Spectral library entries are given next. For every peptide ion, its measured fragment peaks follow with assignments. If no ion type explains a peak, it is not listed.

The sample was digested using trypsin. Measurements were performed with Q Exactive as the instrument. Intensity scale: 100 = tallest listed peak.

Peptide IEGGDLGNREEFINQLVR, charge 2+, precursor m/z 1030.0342
120.0810:7[immonium F]  158.0922:5[y1-NH3]  175.1190:41[y1]  215.1386:11[a2]  243.1090:7[int. NQ]  243.1351:9[b2]
257.1604:7[y2-NH3]  274.1878:6[y2]  356.1933:6[int. INQ]  387.2717:4[y3]  472.2015:7[b5]  515.3303:6[y4]
629.3755:12[y5]  659.3085:4[b12 2+]  737.8933:5[y12 2+]  742.4639:6[y6]  785.9216:7[y13-NH3 2+]  794.4340:100[y13 2+]
889.5261:17[y7]  908.9687:37[y16 2+]  1018.5696:11[y8]  1021.0259:10[precursor-H2O 2+]  1021.5218:22[precursor-NH3 2+]  1147.6102:12[y9]
1170.5347:8[b11]  1317.6029:5[b12]  1430.6932:5[b13]  1457.7513:9[y12-NH3]
P(correct): 99%

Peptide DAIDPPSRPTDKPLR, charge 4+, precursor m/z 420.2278
157.1335:11[int. AI-CO]  159.0765:56[a2]  167.0810:5[int. PS-H2O]  175.1190:29[y1]  185.0921:23[int. PS]  185.1278:3[int. AI]
187.0710:16[b2]  201.1235:19[int. ID-CO]  213.0869:5[int. DP]  229.1186:9[int. ID]  341.1920:8[int. PSR]  385.2553:17[y3]
389.5592:6[y10 3+]  421.9103:15[y11 3+]  513.3506:62[y4]  535.3060:9[y9 2+]  574.8258:5[y10-H2O 2+]  575.3251:13[y10-NH3 2+]
583.8355:100[y10 2+]  623.8496:5[y11-NH3 2+]  632.3622:31[y11 2+]  654.3198:30[int. PSRPTD]  826.4777:15[y7]
P(correct): 99%

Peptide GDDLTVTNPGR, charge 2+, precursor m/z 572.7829
173.0557:33[b2]  175.1189:25[y1]  288.0840:42[b3]  312.1665:38[y3-NH3]  329.1916:53[y3]  443.2330:24[y4]
544.2831:97[y5]  643.3496:68[y6]  744.3987:100[y7]
P(correct): 99%

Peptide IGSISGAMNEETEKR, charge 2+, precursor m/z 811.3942
145.0607:14[int. GS]  171.1126:46[b2]  173.1285:41[int. SI-CO]  175.1192:74[y1]  201.1230:30[int. SI]  216.0978:18[int. SGA]
240.1338:77[b3-H2O]  258.1450:71[b3]  533.3027:18[y4]  626.2847:16[y11 2+]  662.3434:14[y5]  791.3886:22[y6]
905.4302:37[y7]  1036.4729:43[y8]  1107.4995:23[y9]  1164.5339:64[y10]  1234.5391:14[y11-NH3]  1251.5623:100[y11]
P(correct): 99%